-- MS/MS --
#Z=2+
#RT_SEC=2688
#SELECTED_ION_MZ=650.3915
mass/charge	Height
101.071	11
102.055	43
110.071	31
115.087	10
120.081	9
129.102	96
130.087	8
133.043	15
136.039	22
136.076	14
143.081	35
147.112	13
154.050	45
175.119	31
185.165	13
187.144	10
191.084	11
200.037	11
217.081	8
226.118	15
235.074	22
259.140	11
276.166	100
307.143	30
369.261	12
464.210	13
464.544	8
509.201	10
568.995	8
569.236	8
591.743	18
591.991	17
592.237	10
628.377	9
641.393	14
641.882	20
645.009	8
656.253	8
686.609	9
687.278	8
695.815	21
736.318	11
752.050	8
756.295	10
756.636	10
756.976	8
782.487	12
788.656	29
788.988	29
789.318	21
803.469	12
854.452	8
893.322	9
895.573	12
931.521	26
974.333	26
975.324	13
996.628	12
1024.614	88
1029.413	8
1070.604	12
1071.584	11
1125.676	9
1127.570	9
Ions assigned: y1 at 175.12, y2 at 276.17, y7 at 803.47, y8 at 931.52, b3 at 369.26, b7 at 782.49, b8 at 895.57, b9 at 1024.61, y2-NH3 at 259.14, y9-NH3 at 1070.60, a2 at 185.17, parent-NH3²⁺ at 641.88, imm. Q at 101.07, imm. E at 102.06
Candidate: VLRQSVVLETR
Posterior probability: 99%
Not ruled out: none found
Modified residues: none
Precursor error: +1.1 ppm
Share of listed intensity explained: 33%
Bonds covered: 6 of 10
Stretches of unproven order: V1-R3, S5-V7

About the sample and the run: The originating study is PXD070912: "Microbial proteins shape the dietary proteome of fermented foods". Bead-beating lysis in 5% SDS, S-Trap digestion with trypsin, 1 µg peptides on 75 cm PepMap C18 nanoLC, 140 min gradient, Orbitrap Exploris 480 DDA top-15. Recorded for this sample: material: tempeh; extract: SDS lysate, S-Trap tryptic peptides. Proteolysis: trypsin. Data were collected with HCD fragmentation on Orbitrap Exploris 480.